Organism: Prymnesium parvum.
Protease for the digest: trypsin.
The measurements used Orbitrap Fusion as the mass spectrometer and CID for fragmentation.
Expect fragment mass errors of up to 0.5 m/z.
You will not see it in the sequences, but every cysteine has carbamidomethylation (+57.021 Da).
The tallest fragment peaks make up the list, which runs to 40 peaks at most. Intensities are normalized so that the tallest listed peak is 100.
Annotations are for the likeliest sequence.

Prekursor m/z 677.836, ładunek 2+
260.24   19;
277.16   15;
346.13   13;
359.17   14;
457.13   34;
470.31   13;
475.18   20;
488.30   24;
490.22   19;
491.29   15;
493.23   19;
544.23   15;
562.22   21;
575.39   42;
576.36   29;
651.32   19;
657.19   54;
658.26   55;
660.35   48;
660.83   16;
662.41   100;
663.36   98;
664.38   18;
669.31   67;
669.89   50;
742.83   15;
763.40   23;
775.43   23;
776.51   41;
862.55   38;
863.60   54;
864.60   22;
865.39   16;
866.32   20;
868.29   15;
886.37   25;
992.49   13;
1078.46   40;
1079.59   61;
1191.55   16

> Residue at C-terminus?
Lysine [K].

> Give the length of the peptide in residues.
It has 12 residues.

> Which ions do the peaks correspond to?
260.24 → y2
359.17 → y3
488.30 → y4
575.39 → y5
662.41 → y6
775.43 → y7
862.55 → y8
1078.46 → y10
277.16 → b2
493.23 → b4
470.31 → y4-H2O
346.13 → b3-H2O
475.18 → b4-H2O
562.22 → b5-H2O
669.31 → prec-H2O^2

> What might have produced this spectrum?
- EFSESLSSEVLK | 99%

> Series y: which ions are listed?
y2, y3, y4, y5, y6, y7, y8 and y10.

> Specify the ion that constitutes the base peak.
The peak at m/z 662.41 is assigned to y6, which represents the last 6 residues (SSEVLK), charge 1+.

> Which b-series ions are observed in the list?
b2 and b4.